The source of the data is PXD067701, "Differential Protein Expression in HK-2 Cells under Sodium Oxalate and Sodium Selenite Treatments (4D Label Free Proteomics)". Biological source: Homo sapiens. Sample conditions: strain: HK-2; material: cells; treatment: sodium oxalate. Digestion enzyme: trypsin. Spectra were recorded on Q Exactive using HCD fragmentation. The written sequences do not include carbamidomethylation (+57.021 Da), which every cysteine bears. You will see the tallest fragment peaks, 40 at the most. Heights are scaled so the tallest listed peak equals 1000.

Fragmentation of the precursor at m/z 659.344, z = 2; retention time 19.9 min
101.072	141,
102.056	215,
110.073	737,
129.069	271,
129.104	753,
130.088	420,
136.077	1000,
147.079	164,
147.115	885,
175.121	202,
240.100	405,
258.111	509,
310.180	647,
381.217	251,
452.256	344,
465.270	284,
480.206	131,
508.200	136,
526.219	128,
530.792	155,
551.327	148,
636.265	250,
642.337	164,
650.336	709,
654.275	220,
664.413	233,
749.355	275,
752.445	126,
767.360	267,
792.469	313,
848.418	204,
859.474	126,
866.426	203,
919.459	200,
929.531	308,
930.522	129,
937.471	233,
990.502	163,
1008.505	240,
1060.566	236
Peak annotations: y1 147.115 | y2 310.180 | y3 381.217 | y4 452.256 | y5 551.327 | y6 664.413 | y7 792.469 | y8 929.531 | y8++ 465.270 | y9 1060.566 | y9++ 530.792 | b2 258.111 | b4 526.219 | b5 654.275 | b6 767.360 | b7 866.426 | b8 937.471 | b9 1008.505 | y1-H2O 129.104 | y1-NH3 130.088 | b2-H2O 240.100 | b4-H2O 508.200 | b5-H2O 636.265 | b6-H2O 749.355 | b7-H2O 848.418 | b8-H2O 919.459 | b9-H2O 990.502 | a1 102.056 | precursor-H2O++ 650.336 | imm(Q) 101.072 | imm(H) 110.073 | imm(Y) 136.077
Proposed peptide: EQMHQLVAAYK (99%)
Modified residues: none
Theoretical neutral mass: 1316.6547 Da
Cleavages seen: 9 of 10
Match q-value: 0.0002
Organism: Homo sapiens
Specificity: one end was not made by the enzyme
Order not shown by the fragments: E1-Q2